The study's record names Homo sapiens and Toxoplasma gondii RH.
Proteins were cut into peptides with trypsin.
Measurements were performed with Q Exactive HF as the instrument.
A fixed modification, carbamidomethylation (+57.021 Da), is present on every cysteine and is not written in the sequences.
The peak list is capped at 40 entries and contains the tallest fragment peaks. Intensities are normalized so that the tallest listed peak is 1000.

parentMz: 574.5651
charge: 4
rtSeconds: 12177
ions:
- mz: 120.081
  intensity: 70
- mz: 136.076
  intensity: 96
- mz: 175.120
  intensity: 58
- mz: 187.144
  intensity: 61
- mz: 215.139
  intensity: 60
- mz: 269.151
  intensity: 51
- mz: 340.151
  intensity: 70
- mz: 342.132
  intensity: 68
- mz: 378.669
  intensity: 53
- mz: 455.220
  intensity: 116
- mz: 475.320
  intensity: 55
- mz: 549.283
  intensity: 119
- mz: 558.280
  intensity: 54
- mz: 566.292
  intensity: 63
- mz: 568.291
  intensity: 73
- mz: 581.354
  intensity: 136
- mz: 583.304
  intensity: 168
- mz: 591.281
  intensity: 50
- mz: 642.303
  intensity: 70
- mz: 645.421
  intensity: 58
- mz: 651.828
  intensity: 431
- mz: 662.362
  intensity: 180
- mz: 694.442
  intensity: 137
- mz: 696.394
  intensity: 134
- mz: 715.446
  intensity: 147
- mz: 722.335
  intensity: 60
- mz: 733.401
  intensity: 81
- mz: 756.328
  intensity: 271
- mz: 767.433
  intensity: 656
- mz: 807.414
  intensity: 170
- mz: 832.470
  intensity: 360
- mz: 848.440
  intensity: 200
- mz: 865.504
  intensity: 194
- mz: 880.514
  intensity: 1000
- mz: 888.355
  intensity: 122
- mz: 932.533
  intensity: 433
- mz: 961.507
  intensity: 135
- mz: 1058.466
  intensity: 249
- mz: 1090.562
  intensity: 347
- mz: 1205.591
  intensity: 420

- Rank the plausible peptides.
  KPELDLALLPDEIDEETVKK
Certainty: 99%
Lower-ranked matches: n/a

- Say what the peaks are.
  342.132,PDE internal
475.320,y4+
566.292,b5-NH3+
583.304,b5+
651.828,y11++
696.394,b6+
733.401,y6+
767.433,b7+
848.440,y7+
880.514,b8+
961.507,y8+
1090.562,y9+
1205.591,y10+